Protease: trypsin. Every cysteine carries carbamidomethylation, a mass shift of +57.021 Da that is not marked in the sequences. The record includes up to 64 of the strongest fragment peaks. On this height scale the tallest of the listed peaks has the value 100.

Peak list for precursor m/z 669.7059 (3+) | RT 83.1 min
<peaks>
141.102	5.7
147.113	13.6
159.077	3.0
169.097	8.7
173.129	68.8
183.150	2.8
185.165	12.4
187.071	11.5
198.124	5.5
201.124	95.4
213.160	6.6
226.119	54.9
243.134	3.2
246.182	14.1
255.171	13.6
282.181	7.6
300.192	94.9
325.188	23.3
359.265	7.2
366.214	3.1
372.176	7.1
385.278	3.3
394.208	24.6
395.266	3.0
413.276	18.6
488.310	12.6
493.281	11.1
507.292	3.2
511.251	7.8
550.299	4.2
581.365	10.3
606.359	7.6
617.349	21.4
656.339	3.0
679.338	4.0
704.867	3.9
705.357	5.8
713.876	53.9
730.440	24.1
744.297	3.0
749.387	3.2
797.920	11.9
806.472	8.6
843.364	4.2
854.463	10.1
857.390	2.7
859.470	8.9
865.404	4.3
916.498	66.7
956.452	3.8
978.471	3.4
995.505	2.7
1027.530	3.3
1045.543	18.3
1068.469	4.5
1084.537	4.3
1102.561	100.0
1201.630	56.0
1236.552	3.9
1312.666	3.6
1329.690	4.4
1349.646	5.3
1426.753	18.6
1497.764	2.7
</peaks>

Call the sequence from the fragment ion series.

The uncharged mass of the precursor at m/z 669.7059 (3+) is 2006.096 Da.

We read the y series from the C-terminus, starting from water plus a proton (19.018):
y1 147.113: +128.095 = K
y2 246.182: +99.069 = V
y3 359.265: +113.083 = L/I
y4 488.310: +129.045 = E
y5 617.349: +129.039 = E
y6 730.440: +113.091 = L/I
y7 859.470: +129.030 = E
y8 916.498: +57.028 = G
y9 1045.543: +129.045 = E
y10 1102.561: +57.018 = G
y11 1201.630: +99.069 = V
y12 1329.690: +128.060 = Q
y13 1426.753: +97.063 = P
Whole peptide (MH+) minus the last y ion: 580.35 = residues left unassigned

b series (read from the N-terminus; start 1.007, a proton):
b2 201.124: +200.117 = tentatively L/I + S, or T + V, order unknown
b3 300.192: +99.068 = V
b4 413.276: +113.084 = L/I
b6 581.365: +168.089 = tentatively A + P, order unknown
b8 806.472: +225.107 = tentatively P + Q, order unknown

From these steps alone: {200.117}VL{168.089}PQVGEGELEELVK. Leu and Ile weigh the same, so both are written L.

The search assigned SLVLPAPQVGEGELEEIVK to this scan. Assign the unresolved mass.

200.117: SL, 200.116 by calculation
168.089: PA, 168.090 by calculation
The whole peptide comes to 2006.094 Da, against 2006.096 measured.

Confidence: confident, 99%
Fragment matches:
141.10 → internal PA-CO
147.11 → y1
159.08 → internal GE-CO
169.10 → internal PA
173.13 → a2
185.17 → internal LV-CO
187.07 → internal GE
198.12 → internal PQ-CO
201.12 → b2
213.16 → internal LV
226.12 → internal PQ
243.13 → internal EL
246.18 → y2
282.18 → b3-H2O
300.19 → b3
325.19 → internal PQV
359.27 → y3
372.18 → internal ELE
385.28 → a4
394.21 → internal PAPQ
395.27 → b4-H2O
413.28 → b4
488.31 → y4
493.28 → internal PAPQV
511.25 → internal PQVGE
550.30 → internal PAPQVG
581.37 → b6
617.35 → y5
656.34 → y12-H2O++
704.87 → y13-H2O++
705.36 → y13-NH3++
713.88 → y13++
730.44 → y6
749.39 → y14++
797.92 → y15++
806.47 → b8
854.46 → y16++
859.47 → y7
916.50 → y8
1027.53 → y9-H2O
1045.54 → y9
1102.56 → y10
1201.63 → y11
1312.67 → y12-NH3
1329.69 → y12
1426.75 → y13
1497.76 → y14